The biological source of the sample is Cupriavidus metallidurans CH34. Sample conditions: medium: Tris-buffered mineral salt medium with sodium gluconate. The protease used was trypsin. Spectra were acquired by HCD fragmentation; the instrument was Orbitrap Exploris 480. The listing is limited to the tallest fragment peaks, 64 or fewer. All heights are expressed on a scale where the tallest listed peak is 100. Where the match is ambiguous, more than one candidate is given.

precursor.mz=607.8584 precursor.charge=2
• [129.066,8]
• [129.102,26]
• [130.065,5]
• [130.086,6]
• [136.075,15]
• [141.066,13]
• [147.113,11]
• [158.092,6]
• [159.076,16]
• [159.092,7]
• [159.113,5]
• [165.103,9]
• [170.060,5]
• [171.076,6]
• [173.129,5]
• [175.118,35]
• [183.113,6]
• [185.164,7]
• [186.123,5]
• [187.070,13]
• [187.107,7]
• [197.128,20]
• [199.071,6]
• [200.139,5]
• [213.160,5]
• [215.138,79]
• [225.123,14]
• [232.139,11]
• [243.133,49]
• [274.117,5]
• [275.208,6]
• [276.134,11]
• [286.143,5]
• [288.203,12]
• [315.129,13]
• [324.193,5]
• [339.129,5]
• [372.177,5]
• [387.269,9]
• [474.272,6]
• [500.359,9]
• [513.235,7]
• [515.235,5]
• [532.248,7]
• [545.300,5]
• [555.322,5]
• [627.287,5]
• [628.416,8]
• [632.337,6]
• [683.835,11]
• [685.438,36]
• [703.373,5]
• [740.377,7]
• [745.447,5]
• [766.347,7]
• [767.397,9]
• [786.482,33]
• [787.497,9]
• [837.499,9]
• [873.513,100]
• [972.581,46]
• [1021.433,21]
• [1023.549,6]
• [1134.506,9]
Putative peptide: ELVSTGQLVLR
Match probability: 99%
Alternative assignments: none close
Chemical formula: C53H95N15O17; Explained intensity: 58%; Source protein: DUF1835 domain-containing protein (Rmet_3374, Q1LHY0); Position in protein: 234-244; Species: Cupriavidus metallidurans; Order taken from the database: E1-L2
Interpreted peaks: 141.066 -> int TG-H2O, 158.092 -> y1-NH3, 159.076 -> int TG, 159.113 -> int VS-CO, 175.118 -> y1, 185.164 -> int LV-CO, 187.107 -> int VS, 213.160 -> int LV, 215.138 -> a2, 225.123 -> b2-H2O, 243.133 -> b2, 288.203 -> y2, 324.193 -> b3-H2O, 387.269 -> y3, 500.359 -> y4, 628.416 -> y5, 685.438 -> y6, 786.482 -> y7, 873.513 -> y8, 972.581 -> y9